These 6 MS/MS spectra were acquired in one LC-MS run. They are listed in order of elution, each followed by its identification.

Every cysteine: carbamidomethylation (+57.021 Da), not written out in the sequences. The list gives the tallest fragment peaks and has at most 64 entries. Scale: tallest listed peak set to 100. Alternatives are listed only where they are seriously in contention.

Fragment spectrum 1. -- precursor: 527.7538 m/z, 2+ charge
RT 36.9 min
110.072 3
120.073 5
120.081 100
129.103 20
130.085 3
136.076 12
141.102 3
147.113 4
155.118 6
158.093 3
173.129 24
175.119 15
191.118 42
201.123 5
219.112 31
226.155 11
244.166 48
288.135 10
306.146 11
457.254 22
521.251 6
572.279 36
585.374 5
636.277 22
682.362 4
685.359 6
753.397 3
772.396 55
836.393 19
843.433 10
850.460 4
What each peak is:
ion	m/z
Imm-F	120.081
y7-CH4SO	772.396
a2	191.118
y5-CH4SO	572.279
b2	219.112
int(SI-CO)	173.129
y5	636.277
y4-CH4SO	457.254
y7	836.393
y1	175.119
b3	306.146
y8-CH4SO	843.433
b3-H2O	288.135
y6-CH4SO	685.359
y4	521.251
int(SI)	201.123
y1-NH3	158.093
Best match: FASIDAQM(ox)R
Estimated confidence: confident
Elemental formula: C44H71N13O15S
Protein: Phosphoenolpyruvate carboxylase (ppc2, A0A3Q7HGM6)
Observed mass: 1053.493 Da

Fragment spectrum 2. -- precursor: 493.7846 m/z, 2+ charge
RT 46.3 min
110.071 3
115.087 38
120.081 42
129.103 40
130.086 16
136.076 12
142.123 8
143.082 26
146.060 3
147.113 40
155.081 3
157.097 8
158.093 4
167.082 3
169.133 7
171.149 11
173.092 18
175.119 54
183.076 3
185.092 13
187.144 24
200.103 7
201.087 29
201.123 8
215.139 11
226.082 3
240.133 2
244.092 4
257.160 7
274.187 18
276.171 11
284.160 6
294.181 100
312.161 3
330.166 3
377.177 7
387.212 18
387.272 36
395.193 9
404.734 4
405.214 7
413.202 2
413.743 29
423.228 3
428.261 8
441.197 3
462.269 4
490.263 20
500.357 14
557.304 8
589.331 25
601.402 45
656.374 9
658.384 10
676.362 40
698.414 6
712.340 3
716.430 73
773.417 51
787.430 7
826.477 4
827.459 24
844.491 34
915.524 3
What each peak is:
ion	m/z
y6	716.430
y1	175.119
y5	601.402
a2	115.087
y3	387.272
y7	844.491
y7-H2O^2	413.743
b2	143.082
y7-NH3	827.459
y2	274.187
y4	500.357
y2-NH3	257.160
y6-H2O	698.414
y1-NH3	158.093
y7-H2O	826.477
int(DTL)	330.166
y8	915.524
Best match: AAQDTLLVR
Estimated confidence: confident
Elemental formula: C42H75N13O14
Protein: Fructose-bisphosphate aldolase (FBA1, A0A3Q7ETK4)
Observed mass: 985.555 Da

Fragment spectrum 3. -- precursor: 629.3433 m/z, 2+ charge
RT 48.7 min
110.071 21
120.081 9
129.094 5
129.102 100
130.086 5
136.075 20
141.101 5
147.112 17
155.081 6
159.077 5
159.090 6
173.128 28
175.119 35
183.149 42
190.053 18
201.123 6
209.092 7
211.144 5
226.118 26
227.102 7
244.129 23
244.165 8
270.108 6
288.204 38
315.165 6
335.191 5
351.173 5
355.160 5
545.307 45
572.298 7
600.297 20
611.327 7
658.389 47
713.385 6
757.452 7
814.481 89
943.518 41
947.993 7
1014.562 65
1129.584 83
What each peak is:
ion	m/z
y8	814.481
y11	1129.584
y10	1014.562
y6	658.389
y5	545.307
y9	943.518
y2	288.204
y1	175.119
b2-H2O	226.118
b2	244.129
b6	600.297
b2-NH3	227.102
y7	757.452
b3	315.165
b7	713.385
Best match: KDAEGVIGAELR
Estimated confidence: confident
Elemental formula: C53H92N16O19
Protein: SMP domain-containing protein (LOC101246866, A0A3Q7EMP6)
Observed mass: 1256.672 Da

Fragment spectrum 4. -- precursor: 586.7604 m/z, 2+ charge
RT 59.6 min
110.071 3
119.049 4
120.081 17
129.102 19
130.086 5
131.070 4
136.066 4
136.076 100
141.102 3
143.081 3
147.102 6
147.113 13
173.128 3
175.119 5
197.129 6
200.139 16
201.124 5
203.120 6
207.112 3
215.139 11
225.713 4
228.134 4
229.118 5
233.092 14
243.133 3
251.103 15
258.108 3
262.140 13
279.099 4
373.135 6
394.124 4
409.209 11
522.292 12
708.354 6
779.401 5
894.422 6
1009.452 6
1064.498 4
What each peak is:
ion	m/z
Imm-Y	136.076
y1-H2O	129.102
Imm-F	120.081
a2	251.103
y1	147.113
y2	262.140
y4	522.292
y3	409.209
y8	894.422
y9	1009.452
y6	708.354
int(DDAA)	373.135
int(DL-CO)	201.124
y1-NH3	130.086
y7	779.401
int(DL)	229.118
b3	394.124
b2	279.099
int(AA)	143.081
int(DAA)	258.108
Best match: YDDAADLFDK
Estimated confidence: confident
Elemental formula: C52H73N11O20
Protein: Uncharacterized protein (LOC101263814, A0A3Q7GJB2)
Observed mass: 1171.506 Da

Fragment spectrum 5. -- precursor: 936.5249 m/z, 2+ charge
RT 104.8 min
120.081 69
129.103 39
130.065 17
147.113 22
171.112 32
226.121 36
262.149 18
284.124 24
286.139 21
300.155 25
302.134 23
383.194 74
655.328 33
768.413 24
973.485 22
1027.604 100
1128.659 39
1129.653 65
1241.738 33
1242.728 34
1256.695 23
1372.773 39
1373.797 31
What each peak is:
ion	m/z
y9	1027.604
b4-H2O	383.194
y12	1372.773
y1-H2O	129.103
y10	1128.659
int(PDSLEL)	655.328
y11	1241.738
b2	171.112
b3	300.155
int(AET-H2O)	284.124
int(AET)	302.134
y1	147.113
Best match: VAETVMLTPDSLELLIK
Estimated confidence: fairly confident
Elemental formula: C84H146N18O27S
Protein: folate gamma-glutamyl hydrolase (A0A3Q7IAQ5)
Observed mass: 1871.035 Da

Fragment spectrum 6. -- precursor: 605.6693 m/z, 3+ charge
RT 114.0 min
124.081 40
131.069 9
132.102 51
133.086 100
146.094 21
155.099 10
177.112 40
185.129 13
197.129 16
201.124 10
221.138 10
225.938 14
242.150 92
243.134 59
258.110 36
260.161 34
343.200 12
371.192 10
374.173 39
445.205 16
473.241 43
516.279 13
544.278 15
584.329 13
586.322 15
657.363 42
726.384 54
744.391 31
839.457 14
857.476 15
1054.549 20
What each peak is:
ion	m/z
y2-H2O	242.150
y2-NH3	243.134
b7-H2O	726.384
y1	132.102
int(PFEV)	473.241
b6	657.363
int(PFE)	374.173
int(ADA)	258.110
y2	260.161
b7	744.391
b11-H2O	1054.549
b4	445.205
b8	857.476
int(PFEVI)	586.322
b5	544.278
a5	516.279
int(IADA)	371.192
Best match: APFEVISLAGSIADALQI
Estimated confidence: fairly confident
Elemental formula: C83H135N19O26
Protein: ribose-phosphate diphosphokinase (LOC101252123, A0A3Q7IBY7)
Observed mass: 1813.986 Da

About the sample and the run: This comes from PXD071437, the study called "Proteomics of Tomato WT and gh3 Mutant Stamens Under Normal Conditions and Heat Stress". Sampled organism(s): Solanum lycopersicum. The sample: strain: Micro-Tom; material: stamens from 10 mm floral buds. Proteolysis was carried out with trypsin. The mass spectrometer used for acquisition was Q Exactive.